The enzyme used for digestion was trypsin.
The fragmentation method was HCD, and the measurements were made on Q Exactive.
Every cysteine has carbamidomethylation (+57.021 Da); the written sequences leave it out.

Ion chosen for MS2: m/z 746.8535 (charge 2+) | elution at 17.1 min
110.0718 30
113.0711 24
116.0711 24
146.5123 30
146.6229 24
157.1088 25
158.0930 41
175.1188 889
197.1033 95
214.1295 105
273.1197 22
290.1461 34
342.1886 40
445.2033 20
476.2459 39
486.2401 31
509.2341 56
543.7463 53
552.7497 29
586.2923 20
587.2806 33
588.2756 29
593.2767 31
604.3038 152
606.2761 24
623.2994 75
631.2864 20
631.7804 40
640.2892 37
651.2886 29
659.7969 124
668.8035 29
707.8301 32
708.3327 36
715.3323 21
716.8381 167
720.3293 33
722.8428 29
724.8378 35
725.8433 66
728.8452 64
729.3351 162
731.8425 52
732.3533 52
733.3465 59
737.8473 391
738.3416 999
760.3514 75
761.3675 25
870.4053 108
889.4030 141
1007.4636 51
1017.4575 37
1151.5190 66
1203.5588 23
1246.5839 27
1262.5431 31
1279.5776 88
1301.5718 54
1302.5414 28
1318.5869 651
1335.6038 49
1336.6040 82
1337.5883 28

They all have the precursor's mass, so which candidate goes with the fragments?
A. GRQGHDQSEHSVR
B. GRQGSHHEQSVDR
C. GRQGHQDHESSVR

Best fit: B

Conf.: firm
Annotated peaks:
imm(H) 110.0718
y1-H2O 157.1088
y1-NH3 158.0930
y1 175.1188
b2-NH3 197.1033
b2 214.1295
y2-NH3 273.1197
y2 290.1461
b3 342.1886
b8²⁺ 445.2033
y4 476.2459
b5 486.2401
b9²⁺ 509.2341
b10-H2O²⁺ 543.7463
b10²⁺ 552.7497
y5-H2O 586.2923
y5-NH3 587.2806
b11-H2O²⁺ 593.2767
y5 604.3038
b6-NH3 606.2761
b6 623.2994
y11-H2O²⁺ 631.2864
y11-NH3²⁺ 631.7804
y11²⁺ 640.2892
b12-NH3²⁺ 651.2886
b12²⁺ 659.7969
y6-H2O 715.3323
y6 733.3465
precursor-H2O²⁺ 737.8473
precursor-NH3²⁺ 738.3416
b7 760.3514
y7 870.4053
b8 889.4030
y8 1007.4636
b9 1017.4575
y10 1151.5190
b11 1203.5588
y11-NH3 1262.5431
y11 1279.5776
b12-NH3 1301.5718
b12 1318.5869